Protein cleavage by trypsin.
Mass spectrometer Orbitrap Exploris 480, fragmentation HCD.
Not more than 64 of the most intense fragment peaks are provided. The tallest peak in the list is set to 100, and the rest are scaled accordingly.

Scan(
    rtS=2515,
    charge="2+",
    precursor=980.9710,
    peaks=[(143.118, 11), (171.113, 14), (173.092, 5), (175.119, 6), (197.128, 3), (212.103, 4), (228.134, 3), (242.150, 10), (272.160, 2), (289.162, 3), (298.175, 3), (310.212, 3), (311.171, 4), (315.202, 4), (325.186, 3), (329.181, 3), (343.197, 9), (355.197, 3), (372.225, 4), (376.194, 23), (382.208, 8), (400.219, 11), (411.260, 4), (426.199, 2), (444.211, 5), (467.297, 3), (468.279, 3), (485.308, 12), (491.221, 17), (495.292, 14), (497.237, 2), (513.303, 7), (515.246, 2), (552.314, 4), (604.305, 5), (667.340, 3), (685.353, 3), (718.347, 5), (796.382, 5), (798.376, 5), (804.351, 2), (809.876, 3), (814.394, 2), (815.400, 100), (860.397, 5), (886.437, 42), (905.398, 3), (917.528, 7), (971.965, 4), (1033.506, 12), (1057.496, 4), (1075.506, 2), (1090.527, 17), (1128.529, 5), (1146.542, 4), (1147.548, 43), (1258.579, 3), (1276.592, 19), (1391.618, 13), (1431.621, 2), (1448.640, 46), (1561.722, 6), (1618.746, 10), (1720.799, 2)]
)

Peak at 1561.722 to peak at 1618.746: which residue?
The residue matching the gap of 57.024 is glycine (G), residue mass 57.021.

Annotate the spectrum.
815.40 = y7; 1448.64 = y14; 1147.55 = y11; 886.44 = y8; 376.19 = y3; 1276.59 = y12; 491.22 = y4; 1090.53 = y10; 171.11 = b2; 495.29 = b6-H2O; 1391.62 = y13; 1033.51 = y9; 485.31 = a6; 400.22 = b5; 143.12 = a2; 242.15 = b3; 1618.75 = y16; 343.20 = b4; 382.21 = b5-H2O; 513.30 = b6; 175.12 = y1; 1561.72 = y15; 604.31 = y5; 1128.53 = b13-H2O; 173.09 = AT internal; 798.38 = y7-NH3; 796.38 = b9-H2O; 860.40 = y17²⁺; 718.35 = y6; 1146.54 = b13; 971.97 = parent-H2O²⁺; 315.20 = a4; 372.23 = a5; 212.10 = PN internal; 552.31 = b7-H2O; 1057.50 = b12-H2O; 809.88 = y16²⁺; 289.16 = y2; 1258.58 = y12-H2O; 667.34 = b8-H2O; 325.19 = b4-H2O; 329.18 = TGLG internal; 228.13 = NL internal; 685.35 = b8; 1075.51 = b12; 814.39 = b9; 1431.62 = y14-NH3; 272.16 = TGL internal

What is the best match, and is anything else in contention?
GLATGLGDEGGFAPNLDSNR
How sure: high, 99%
Runners-up: none in contention

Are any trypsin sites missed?
No site was missed.

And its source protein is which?
Enolase (eno1, A0A3S4EES6, Streptomyces albidoflavus), residues 199 to 218; the same sequence is also encoded elsewhere (other genes: 1).

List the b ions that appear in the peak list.
b2, b3, b4, b5, b6, b8, b9, b12 and b13.

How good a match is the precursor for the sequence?
Compared with the calculated m/z (980.9716), the error amounts to -0.6 ppm.